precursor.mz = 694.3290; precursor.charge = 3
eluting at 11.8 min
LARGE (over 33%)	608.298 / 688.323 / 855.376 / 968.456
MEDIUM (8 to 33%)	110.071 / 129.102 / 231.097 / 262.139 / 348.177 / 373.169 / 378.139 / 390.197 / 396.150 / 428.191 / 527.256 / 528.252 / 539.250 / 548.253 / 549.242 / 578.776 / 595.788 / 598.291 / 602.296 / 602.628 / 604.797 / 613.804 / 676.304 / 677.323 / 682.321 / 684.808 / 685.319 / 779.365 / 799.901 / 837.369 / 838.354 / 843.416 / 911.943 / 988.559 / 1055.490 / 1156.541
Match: EEHSSKVQTSLC[+57.0215]PAHQDK
Assignment confidence: secure, 99%
Runners-up: none in contention
Theoretical neutral mass: 2079.9644 Da; Precursor error: +0.4 ppm; Bond coverage: 12 of 17; Source protein: Semenogelin-1 (SEMG1, P04279); Residues the ladder does not order: S5-Q8, D17-K18
Assignments: {"688.323": "precursor-H2O+++", "855.376": "y7+", "608.298": "y16+++", "968.456": "y8+", "843.416": "y15++", "1055.490": "y9+", "110.071": "Imm-H", "1156.541": "y10+", "527.256": "y4+", "396.150": "b3+", "378.139": "b3-H2O+", "911.943": "y16++", "390.197": "y3+", "428.191": "y7++", "838.354": "y7-NH3+", "129.102": "y1-H2O+", "348.177": "y6++", "262.139": "y2+", "604.797": "b11-H2O++", "549.242": "PAHQD internal", "528.252": "y9++", "799.901": "y14++", "837.369": "y7-H2O+", "684.808": "b12-H2O++", "231.097": "a2+", "548.253": "b10-H2O++", "578.776": "y10++", "779.365": "b7-H2O+", "373.169": "y3-NH3+", "613.804": "b11++", "598.291": "y5+"}

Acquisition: The sample analysed here came from Homo sapiens. Recorded for this sample: material: sperm; extract: acid-extracted protamines, gel bands of protamine 1 and 2. Proteins were cut into peptides with trypsin. Measurements were performed with Orbitrap Fusion Lumos as the instrument.